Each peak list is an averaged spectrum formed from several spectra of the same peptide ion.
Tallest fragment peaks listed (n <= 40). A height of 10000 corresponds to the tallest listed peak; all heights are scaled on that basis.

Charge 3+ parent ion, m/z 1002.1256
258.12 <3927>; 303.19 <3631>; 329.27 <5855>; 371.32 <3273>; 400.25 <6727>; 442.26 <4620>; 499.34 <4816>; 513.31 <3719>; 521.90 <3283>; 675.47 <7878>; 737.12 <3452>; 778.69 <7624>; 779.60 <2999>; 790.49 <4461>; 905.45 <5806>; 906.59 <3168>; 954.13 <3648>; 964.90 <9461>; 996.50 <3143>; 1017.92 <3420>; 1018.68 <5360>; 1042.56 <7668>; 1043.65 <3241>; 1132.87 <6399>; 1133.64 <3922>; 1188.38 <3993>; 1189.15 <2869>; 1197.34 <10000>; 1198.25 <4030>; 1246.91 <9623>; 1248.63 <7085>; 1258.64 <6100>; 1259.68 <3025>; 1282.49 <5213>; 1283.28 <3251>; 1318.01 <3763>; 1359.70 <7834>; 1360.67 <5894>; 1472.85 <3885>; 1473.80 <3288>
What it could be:
* LPC[Carbamidomethyl]AAVETQSC[Carbamidomethyl]DSLLTSEHDDGATALSR [0.90]
Molecular formula: C121H198N36O49S2 | Explained intensity: 65%
Fragment assignments:
371.32  b3
442.26  b4
513.31  b5
521.90  y10++
675.47  y7
737.12  y14++
790.49  y8
905.45  y9
906.59  y9 isotope
964.90  y27+++
996.50  p-H2O+++
1017.92  y19++
1042.56  y10
1043.65  y10 isotope
1132.87  y21++
1197.34  y22++
1246.91  y23++
1258.64  y12
1259.68  y12 isotope
1282.49  y24++
1318.01  y25++
1359.70  y13
1360.67  y13 isotope
1472.85  y14
1473.80  y14 isotope

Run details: Organism: Zea mays. Fragmentation type: HCD. MS2 resolution: low (0.5 m/z tolerance).